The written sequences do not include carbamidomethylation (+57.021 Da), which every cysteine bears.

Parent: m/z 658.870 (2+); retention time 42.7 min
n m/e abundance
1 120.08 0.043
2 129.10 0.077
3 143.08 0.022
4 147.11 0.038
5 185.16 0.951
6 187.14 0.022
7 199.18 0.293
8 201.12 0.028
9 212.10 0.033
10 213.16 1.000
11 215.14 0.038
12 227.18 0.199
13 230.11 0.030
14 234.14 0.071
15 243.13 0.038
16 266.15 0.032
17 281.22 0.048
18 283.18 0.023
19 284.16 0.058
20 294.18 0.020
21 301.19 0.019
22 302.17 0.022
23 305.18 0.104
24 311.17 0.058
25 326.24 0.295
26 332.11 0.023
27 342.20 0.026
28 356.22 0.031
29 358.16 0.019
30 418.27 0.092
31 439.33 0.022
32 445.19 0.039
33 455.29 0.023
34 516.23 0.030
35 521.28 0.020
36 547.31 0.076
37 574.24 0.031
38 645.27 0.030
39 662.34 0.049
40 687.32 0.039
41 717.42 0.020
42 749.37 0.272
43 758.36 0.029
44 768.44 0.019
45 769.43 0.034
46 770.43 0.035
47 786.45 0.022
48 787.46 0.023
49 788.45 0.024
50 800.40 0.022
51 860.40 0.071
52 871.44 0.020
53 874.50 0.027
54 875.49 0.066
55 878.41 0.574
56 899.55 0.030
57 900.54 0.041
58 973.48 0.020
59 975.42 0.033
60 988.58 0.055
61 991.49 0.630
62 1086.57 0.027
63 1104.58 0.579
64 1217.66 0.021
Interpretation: VIILESDELASK, high
Calculated mass: 1315.7235 Da
Matched intensity: 83%
Backbone bonds with an ion: 11 of 11
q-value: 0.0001
From protein: Ssr1114 protein (ssr1114, P74580)
Observed mass: 1315.725 Da
Stretches of unproven order: none
Fragment assignments:
147.11 → y1
234.14 → y2
305.18 → y3
418.27 → y4
547.31 → y5
662.34 → y6
749.37 → y7
878.41 → y8
991.49 → y9
1104.58 → y10
1217.66 → y11
213.16 → b2
326.24 → b3
439.33 → b4
770.43 → b7
129.10 → y1-H2O
860.40 → y8-H2O
973.48 → y9-H2O
1086.57 → y10-H2O
185.16 → a2
199.18 → internal II-CO
215.14 → internal LE-CO
227.18 → internal II
243.13 → internal LE
332.11 → internal ESD
356.22 → internal ILE
358.16 → internal DEL
445.19 → internal LESD

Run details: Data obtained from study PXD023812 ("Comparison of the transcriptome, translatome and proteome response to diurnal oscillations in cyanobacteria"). Organism(s): Synechocystis sp. PCC 6803 substr. GT-I. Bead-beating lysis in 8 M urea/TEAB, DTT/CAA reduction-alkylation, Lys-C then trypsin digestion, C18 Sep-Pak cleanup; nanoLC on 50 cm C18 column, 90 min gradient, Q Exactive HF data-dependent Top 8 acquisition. Conditions of this sample: strain: PCC 6803 substrain GT-I; material: cells; medium: BG-11; setting: turbidostat photobioreactor, artificial day-night light regime, 7% CO2. Proteins were proteolysed with trypsin. Spectra from Q Exactive HF, fragmentation method HCD.